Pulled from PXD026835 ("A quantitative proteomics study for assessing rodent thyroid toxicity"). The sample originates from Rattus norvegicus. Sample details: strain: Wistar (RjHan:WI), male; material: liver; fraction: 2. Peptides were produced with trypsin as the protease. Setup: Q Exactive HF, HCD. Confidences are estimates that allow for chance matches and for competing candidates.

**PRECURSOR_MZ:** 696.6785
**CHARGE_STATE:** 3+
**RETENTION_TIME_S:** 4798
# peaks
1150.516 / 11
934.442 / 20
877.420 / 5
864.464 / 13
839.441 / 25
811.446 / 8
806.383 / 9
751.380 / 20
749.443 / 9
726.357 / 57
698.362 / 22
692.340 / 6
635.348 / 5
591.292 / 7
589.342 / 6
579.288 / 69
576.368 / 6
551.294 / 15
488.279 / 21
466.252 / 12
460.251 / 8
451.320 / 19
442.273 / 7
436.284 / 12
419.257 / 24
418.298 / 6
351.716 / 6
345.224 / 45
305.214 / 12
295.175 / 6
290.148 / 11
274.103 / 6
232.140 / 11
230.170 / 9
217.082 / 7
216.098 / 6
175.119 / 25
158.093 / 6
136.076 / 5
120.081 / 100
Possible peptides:
#1 [+304.2071]-NC[+57.0215]FIVSEGANTMDIGR: 99%
Formula: C81[13C]7H143N23[15N]2O29S2
Theoretical neutral mass: 2087.0101 Da
Precursor error: +1.7 ppm
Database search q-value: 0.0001
Protein match: 2-hydroxyacyl-CoA lyase 1 (Hacl1, Q8CHM7)
Precursor neutral mass: 2087.014 Da
Fragment annotation: {"immonium F": 120.081, "y1-NH3": 158.093, "y1": 175.119, "internal-NT": 216.098, "internal-SE": 217.082, "y2": 232.140, "internal-SEG": 274.103, "whole tag": 305.214, "y3": 345.224, "b1": 419.257, "y4": 460.251, "a2": 551.294, "b2": 579.288, "y5": 591.292, "y6": 692.340, "a3": 698.362, "b3": 726.357, "y7": 806.383, "a4": 811.446, "b4": 839.441, "y8": 877.420, "y9": 934.442, "y11": 1150.516}
Probably co-isolated: [+304.2071]-ESTELFEAEGILPGHR/3 at m/z 697.04, with y4 466.252, y7 749.443, b4 751.380, b5 864.464